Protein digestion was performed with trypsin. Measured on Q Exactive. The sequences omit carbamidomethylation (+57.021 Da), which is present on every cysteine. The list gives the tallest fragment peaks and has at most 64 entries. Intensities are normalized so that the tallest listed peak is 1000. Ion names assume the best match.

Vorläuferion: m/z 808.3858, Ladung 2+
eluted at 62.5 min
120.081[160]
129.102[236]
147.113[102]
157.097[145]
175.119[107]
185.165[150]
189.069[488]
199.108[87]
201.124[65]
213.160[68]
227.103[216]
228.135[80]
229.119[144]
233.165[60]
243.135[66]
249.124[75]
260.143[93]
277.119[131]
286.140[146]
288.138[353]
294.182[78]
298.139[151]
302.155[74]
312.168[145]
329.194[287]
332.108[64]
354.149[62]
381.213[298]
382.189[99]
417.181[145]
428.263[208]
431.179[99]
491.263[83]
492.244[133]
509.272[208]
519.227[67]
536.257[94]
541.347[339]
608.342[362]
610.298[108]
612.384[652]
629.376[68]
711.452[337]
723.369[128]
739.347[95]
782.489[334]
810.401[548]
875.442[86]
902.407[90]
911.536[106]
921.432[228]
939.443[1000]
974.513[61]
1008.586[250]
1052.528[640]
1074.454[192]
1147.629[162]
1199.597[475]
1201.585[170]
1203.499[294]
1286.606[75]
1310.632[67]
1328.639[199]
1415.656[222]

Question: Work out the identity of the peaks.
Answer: 120.08 is F immonium, 129.10 is y1-H2O+, 147.11 is y1+, 157.10 is int(GV), 189.07 is b2+, 201.12 is int(VE-CO), 228.14 is int(VQ), 229.12 is int(VE), 243.14 is int(IE), 249.12 is int(EF-CO), 260.14 is a3+, 277.12 is int(EF), 286.14 is int(GVE), 288.14 is b3+, 294.18 is y2+, 332.11 is int(ESD), 381.21 is y3+, 417.18 is b4+, 431.18 is int(ESDV), 491.26 is y4-H2O+, 492.24 is y4-NH3+, 509.27 is y4+, 608.34 is y5+, 723.37 is y6+, 810.40 is y7+, 921.43 is y8-H2O+, 939.44 is y8+, 1052.53 is y9+, 1199.60 is y10+, 1310.63 is y11-H2O+, 1328.64 is y11+

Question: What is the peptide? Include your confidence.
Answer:
  MGVEFIESDVQSFK	99%
Probable co-eluting peptide: IVPFHIDEYGDEPEAVAIVPGR, 3+, precursor 808.41. Ions: 175.12 is y1+, 213.16 is b2+, 329.19 is y3+, 428.26 is y4+, 541.35 is y5+, 612.38 is y6+, 711.45 is y7+, 782.49 is y8+, 911.54 is y9+, 1008.59 is y10+, 1286.61 is b11+, 1415.66 is b12+